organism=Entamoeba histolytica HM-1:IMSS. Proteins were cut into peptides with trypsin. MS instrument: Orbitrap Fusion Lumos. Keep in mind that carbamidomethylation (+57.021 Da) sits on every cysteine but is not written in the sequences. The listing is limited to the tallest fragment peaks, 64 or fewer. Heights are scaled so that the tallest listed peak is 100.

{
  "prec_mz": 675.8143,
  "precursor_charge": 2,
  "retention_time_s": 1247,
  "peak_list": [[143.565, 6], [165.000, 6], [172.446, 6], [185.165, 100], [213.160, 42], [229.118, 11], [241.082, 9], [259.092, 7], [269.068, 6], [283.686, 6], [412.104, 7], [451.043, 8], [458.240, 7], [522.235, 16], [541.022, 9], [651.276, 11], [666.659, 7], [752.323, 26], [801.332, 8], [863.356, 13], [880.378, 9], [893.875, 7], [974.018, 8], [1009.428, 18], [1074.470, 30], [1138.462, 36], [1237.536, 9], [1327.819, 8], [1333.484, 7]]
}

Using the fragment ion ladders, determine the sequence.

The precursor appears at m/z 675.8143 with charge 2+; its neutral mass is 1349.614 Da.

Reading the y ions from the C-terminus, with water plus a proton (19.018) as the start:
y 522.235: +503.217 = residues not identified by this step
y 651.276: +129.041 = E
y 752.323: +101.047 = T
y 880.378: +128.055 = Q
y 1009.428: +129.050 = E
y 1138.462: +129.034 = E
y 1237.536: +99.074 = V
Between the last y ion and the whole peptide (MH+): 113.09 = L/I

These singly charged ions give only part of the sequence: LVEEQTE[gap 503.217]. Leu and Ile weigh the same, so both are written L.

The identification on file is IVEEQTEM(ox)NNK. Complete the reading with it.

503.217 Da is M(ox)NNK, whose residues add up to 503.216.
Its calculated mass is 1349.613 Da, and the precursor gives 1349.614.

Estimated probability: 99%
Peak annotations:
185.165: a(2)
213.160: b(2)
229.118: int(VE)
241.082: int(EE-H2O)
259.092: int(EE)
522.235: y(4)
651.276: y(5)
752.323: y(6)
863.356: y(7)-NH3
880.378: y(7)
1009.428: y(8)
1074.470: y(9)-CH4SO
1138.462: y(9)
1237.536: y(10)